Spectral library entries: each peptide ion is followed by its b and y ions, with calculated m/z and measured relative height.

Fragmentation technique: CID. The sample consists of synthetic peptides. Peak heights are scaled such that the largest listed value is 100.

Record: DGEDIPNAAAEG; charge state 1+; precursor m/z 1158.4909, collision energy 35
(530.209; 2)(b5)  (629.289; 100)(y7)  (741.305; 2)(b7)
(742.373; 5)(y8)  (812.342; 15)(b8)  (857.400; 3)(y9)
(883.379; 35)(b9)  (954.416; 29)(b10)  (986.443; 2)(y10)
(1043.464; 2)(y11)  (1083.459; 72)(b11)

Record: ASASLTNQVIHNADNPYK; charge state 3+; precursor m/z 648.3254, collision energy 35
(317.146; 3)(b4)  (407.229; 1)(y3)  (430.230; 7)(b5)
(479.723; 7)(y8++)  (521.272; 6)(y4)  (531.277; 2)(b6)
(536.265; 5)(y9++)  (561.799; 2)(b11++)  (585.799; 7)(y10++)
(618.820; 8)(b12++)  (636.299; 40)(y5)  (707.336; 27)(y6)
(711.852; 2)(b14++)  (757.373; 100)(y13++)  (768.874; 1)(b15++)
(773.379; 1)(b8)  (813.915; 34)(y14++)  (821.379; 2)(y7)
(857.431; 56)(y15++)  (872.447; 2)(b9)  (892.950; 58)(y16++)
(936.466; 7)(y17++)  (985.531; 1)(b10)

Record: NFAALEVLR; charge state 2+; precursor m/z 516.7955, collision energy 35
(175.119; 11)(y1)  (258.661; 2)(y4++)  (262.119; 38)(b2)
(288.203; 11)(y2)  (315.203; 4)(y5++)  (333.156; 39)(b3)
(350.721; 1)(y6++)  (386.240; 3)(y7++)  (387.271; 19)(y3)
(404.193; 28)(b4)  (459.774; 10)(y8++)  (629.398; 43)(y5)
(646.320; 7)(b6)  (700.435; 52)(y6)  (745.388; 7)(b7)
(771.472; 100)(y7)  (858.472; 6)(b8)  (918.541; 2)(y8)

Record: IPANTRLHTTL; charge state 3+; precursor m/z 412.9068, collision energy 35
(132.102; 5)(y1)  (211.144; 5)(b2)  (233.150; 3)(y2)
(282.181; 2)(b3)  (327.190; 2)(b6++)  (334.197; 2)(y3)
(370.724; 2)(y6++)  (383.732; 3)(b7++)  (396.224; 5)(b4)
(452.262; 3)(b8++)  (478.270; 1)(y8++)  (497.272; 5)(b5)
(502.785; 6)(b9++)  (513.788; 24)(y9++)  (553.309; 24)(b10++)
(562.315; 100)(y10++)  (653.373; 1)(b6)

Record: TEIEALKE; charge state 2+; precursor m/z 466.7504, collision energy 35
(148.060; 10)(y1)  (230.642; 1)(y4++)  (231.098; 60)(b2)
(276.155; 19)(y2)  (344.182; 14)(b3)  (351.705; 6)(y6++)
(389.239; 8)(y3)  (393.224; 6)(b7++)  (416.227; 1)(y7++)
(460.277; 13)(y4)  (473.224; 2)(b4)  (544.261; 9)(b5)
(589.319; 31)(y5)  (657.345; 34)(b6)  (702.403; 100)(y6)
(785.440; 19)(b7)  (831.446; 1)(y7)

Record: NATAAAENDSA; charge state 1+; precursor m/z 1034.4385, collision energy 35
(406.157; 2)(y4)  (429.209; 7)(b5)  (500.246; 6)(b6)
(535.199; 16)(y5)  (606.237; 43)(y6)  (629.289; 17)(b7)
(677.274; 34)(y7)  (743.332; 27)(b8)  (849.358; 21)(y9)
(858.359; 92)(b9)  (920.396; 2)(y10)  (945.391; 100)(b10)

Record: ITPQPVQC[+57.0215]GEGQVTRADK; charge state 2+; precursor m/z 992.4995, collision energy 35
(590.326; 1)(y5)  (764.430; 2)(b7)  (772.878; 24)(y14++)
(874.474; 4)(y8)  (885.434; 100)(y16++)  (919.447; 5)(b17++)
(935.957; 7)(y17++)  (1060.538; 2)(y10)  (1220.569; 3)(y11)
(1348.627; 3)(y12)  (1544.749; 9)(y14)

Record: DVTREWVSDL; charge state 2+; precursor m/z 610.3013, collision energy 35
(215.103; 2)(b2)  (247.129; 10)(y2)  (316.150; 11)(b3)
(334.161; 32)(y3)  (433.229; 18)(y4)  (443.725; 15)(b7++)
(472.251; 6)(b4)  (487.241; 4)(b8++)  (503.254; 3)(y8++)
(544.754; 25)(b9++)  (552.788; 5)(y9++)  (601.294; 27)(b5)
(619.309; 4)(y5)  (748.351; 5)(y6)  (787.373; 35)(b6)
(886.442; 100)(b7)  (904.452; 18)(y7)  (973.474; 22)(b8)
(1005.500; 9)(y8)  (1088.501; 10)(b9)

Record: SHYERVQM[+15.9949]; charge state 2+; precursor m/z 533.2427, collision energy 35
(166.053; 4)(y1)  (225.098; 58)(b2)  (259.106; 2)(b4++)
(294.112; 3)(y2)  (386.690; 1)(b6++)  (388.162; 20)(b3)
(393.180; 4)(y3)  (450.720; 24)(b7++)  (489.727; 15)(y7++)
(517.204; 7)(b4)  (549.281; 6)(y4)  (673.305; 4)(b5)
(678.324; 25)(y5)  (772.374; 14)(b6)  (841.387; 100)(y6)
(900.432; 12)(b7)

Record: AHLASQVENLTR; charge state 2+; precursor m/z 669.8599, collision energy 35
(209.103; 26)(b2)  (276.167; 8)(y2)  (304.661; 10)(b6++)
(322.187; 52)(b3)  (389.251; 4)(y3)  (393.224; 16)(b4)
(480.257; 9)(b5)  (503.294; 21)(y4)  (565.812; 3)(y10++)
(582.804; 2)(b11++)  (608.315; 15)(b6)  (632.336; 31)(y5)
(634.341; 17)(y11++)  (707.383; 20)(b7)  (731.405; 28)(y6)
(836.426; 15)(b8)  (859.463; 22)(y7)  (946.495; 71)(y8)
(950.469; 7)(b9)  (1017.532; 100)(y9)  (1063.553; 12)(b10)
(1130.616; 99)(y10)  (1164.601; 7)(b11)